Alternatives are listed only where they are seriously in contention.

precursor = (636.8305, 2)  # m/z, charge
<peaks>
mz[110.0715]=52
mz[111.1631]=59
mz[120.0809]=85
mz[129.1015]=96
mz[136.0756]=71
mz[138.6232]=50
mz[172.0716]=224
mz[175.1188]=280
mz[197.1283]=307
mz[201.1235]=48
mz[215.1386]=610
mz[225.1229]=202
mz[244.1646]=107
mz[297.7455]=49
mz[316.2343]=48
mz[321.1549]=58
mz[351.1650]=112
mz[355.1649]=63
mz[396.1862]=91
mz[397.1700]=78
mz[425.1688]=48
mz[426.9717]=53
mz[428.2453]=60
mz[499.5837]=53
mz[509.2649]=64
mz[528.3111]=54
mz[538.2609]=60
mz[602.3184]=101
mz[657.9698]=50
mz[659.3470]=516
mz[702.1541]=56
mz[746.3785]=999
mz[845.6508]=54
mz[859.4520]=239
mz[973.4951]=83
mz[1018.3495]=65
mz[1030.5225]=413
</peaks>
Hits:
  EIGNLSGGELQR [confident, 99%]
Modifications: none
Formula: C52H89N17O20
Theoretical neutral mass: 1271.6470 Da
Bonds covered: 7 of 11
Neutral mass: 1271.646 Da
Residues whose order the peaks leave open: E1-I2, G8-Q11
Fragment annotation: int(GN) = 172.0716, y1 = 175.1188, int(LS) = 201.1235, a2 = 215.1386, b2-H2O = 225.1229, b4-H2O = 396.1862, b4-NH3 = 397.1700, b5-H2O = 509.2649, y5 = 602.3184, y6 = 659.3470, y7 = 746.3785, y8 = 859.4520, y9 = 973.4951, y10 = 1030.5225

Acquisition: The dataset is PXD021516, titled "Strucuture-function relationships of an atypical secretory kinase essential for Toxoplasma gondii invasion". The analysed material came from Toxoplasma gondii GT1. The digesting enzyme was trypsin. Instrument of acquisition: Q Exactive Plus.